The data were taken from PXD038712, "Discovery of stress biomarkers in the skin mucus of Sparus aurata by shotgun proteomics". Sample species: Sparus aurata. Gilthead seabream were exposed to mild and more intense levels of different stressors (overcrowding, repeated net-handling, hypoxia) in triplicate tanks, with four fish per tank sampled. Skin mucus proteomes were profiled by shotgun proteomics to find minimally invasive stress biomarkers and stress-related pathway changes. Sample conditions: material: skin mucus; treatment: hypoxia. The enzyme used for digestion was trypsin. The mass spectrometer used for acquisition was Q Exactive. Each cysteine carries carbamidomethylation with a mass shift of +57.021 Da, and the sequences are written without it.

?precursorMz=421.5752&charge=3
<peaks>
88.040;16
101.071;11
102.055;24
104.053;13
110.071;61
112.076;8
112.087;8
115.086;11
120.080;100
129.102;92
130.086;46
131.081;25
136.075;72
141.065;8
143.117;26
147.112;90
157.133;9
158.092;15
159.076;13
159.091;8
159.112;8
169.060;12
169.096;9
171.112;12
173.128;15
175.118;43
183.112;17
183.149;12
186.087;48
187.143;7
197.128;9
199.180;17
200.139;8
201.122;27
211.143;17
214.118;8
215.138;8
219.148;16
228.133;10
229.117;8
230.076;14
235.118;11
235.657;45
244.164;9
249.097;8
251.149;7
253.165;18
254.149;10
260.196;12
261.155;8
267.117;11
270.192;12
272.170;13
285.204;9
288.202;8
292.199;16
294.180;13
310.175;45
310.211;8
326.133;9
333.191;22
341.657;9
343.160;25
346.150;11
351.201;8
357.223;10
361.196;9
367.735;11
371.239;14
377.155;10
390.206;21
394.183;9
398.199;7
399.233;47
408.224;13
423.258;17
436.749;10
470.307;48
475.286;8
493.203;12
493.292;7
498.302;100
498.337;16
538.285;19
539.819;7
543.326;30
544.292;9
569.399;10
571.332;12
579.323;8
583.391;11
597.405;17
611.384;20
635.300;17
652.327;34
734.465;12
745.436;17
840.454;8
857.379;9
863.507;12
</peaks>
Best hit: LREVLNDLYK
Conf.: almost certain
PTMs: none; Calculated mass: 1261.7030 Da; Intensity explained: 40%; Bond coverage: 8 of 9; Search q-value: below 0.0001; Order not fixed by the main ion series: L1-R2
Fragment ions: 88.040: immonium D, 102.055: immonium E, 112.087: immonium R-NH3, 129.102: y1-H2O, 130.086: y1-NH3, 136.075: immonium Y, 147.112: y1, 253.165: b2-NH3, 270.192: b2, 310.175: y2, 343.160: internal LND, 371.239: a3, 399.233: b3, 423.258: y3, 470.307: a4, 498.302: b4, 538.285: y4, 583.391: a5, 611.384: b5, 635.300: y5-NH3, 652.327: y5, 840.454: b7